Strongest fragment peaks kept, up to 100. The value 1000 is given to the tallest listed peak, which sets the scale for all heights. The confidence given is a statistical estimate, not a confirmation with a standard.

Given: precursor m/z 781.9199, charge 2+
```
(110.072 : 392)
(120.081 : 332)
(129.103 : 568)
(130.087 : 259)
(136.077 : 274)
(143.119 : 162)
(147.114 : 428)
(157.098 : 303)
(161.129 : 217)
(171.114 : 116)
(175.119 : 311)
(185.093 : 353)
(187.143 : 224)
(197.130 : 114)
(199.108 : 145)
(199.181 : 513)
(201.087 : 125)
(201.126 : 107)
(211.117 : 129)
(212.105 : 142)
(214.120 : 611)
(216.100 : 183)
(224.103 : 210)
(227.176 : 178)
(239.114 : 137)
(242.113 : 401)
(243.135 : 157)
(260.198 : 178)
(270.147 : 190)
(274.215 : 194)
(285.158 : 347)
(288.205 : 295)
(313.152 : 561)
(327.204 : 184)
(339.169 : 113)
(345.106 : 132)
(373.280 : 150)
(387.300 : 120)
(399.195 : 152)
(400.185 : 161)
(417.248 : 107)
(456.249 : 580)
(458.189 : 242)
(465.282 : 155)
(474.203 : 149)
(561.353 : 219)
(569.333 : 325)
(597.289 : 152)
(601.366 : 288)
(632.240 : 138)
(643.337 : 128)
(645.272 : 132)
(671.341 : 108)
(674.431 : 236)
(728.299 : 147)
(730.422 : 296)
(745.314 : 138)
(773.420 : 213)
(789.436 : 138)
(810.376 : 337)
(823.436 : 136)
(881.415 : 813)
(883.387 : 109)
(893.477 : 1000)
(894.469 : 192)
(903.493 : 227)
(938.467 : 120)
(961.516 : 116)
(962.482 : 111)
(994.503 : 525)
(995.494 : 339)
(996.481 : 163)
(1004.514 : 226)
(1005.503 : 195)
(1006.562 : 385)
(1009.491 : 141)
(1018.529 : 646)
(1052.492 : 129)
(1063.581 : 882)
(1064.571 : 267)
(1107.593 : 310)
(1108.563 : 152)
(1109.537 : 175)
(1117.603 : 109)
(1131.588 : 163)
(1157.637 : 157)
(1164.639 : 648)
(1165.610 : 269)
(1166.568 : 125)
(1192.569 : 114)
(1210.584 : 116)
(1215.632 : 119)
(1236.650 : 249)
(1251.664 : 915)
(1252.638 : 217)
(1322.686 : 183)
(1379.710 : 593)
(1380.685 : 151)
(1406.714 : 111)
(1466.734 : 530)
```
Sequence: [+57.0215]-VGLELIASENFASR [fairly confident, 85%]
Modified residues: carbamidomethylation on the N-terminus
Molecular formula: C68H111N19O23
Monoisotopic mass: 1561.8100 Da
Error: +9.7 ppm
Explained intensity: 20%
Bond coverage: 8 of 13
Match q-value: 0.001
Protein match: Serine hydroxymethyltransferase, cytosolic (SHMT1, P34896)
Assigned peaks: imm F = 120.08, a(1)+ = 129.10, b(1)+ = 157.10, y(1)+ = 175.12, b(2)+ = 214.12, b(3)+ = 327.20, b(4)+ = 456.25, b(5)+ = 569.33, y(7)+ = 810.38, y(8)+ = 881.42, y(9)+ = 994.50, y(10)+ = 1107.59, y(13)+ = 1406.71

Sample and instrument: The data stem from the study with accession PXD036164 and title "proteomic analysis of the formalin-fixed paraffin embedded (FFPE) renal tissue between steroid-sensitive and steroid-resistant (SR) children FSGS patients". The sample material stems from Homo sapiens. The sample: material: kidney biopsy, formalin-fixed paraffin-embedded; clinical group: focal segmental glomerulosclerosis (children). Protease: trypsin. Recorded with HCD fragmentation (instrument: Q Exactive HF).